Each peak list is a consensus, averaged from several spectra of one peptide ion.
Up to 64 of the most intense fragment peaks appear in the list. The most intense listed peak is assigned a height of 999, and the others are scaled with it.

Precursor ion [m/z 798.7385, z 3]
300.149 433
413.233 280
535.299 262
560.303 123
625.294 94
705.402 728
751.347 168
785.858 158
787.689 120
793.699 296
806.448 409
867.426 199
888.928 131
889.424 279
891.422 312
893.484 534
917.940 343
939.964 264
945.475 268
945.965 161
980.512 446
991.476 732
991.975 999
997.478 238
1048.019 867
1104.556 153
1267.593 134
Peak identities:
mz,ion
535.299,y5
705.402,y7 +GL
806.448,y8 +T
893.484,y9 +S
980.512,y10 +S
867.426,y17++
917.940,y18++ +T
991.476,y19++ +F
1048.019,y20++ +L
1104.556,y21++ +I
300.149,b3 +DAI
413.233,b4 +L
560.303,b5 +F
1267.593,b12
751.347,b14++ +FS
625.294,b12-H2O++
785.858,b15-H2O++
991.975,y19++ iso1
Peptide call: DAILFTHPPMGSFSSTGLTISSK
Probability: 99%
Molecular formula: C107H168N26O34S; Intensity explained: 77%; Order not fixed by the main ion series: D1-A2, H7-S12, G17-L18, T19-K23

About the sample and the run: The biological material was derived from Zea mays. Fragmentation type: CID.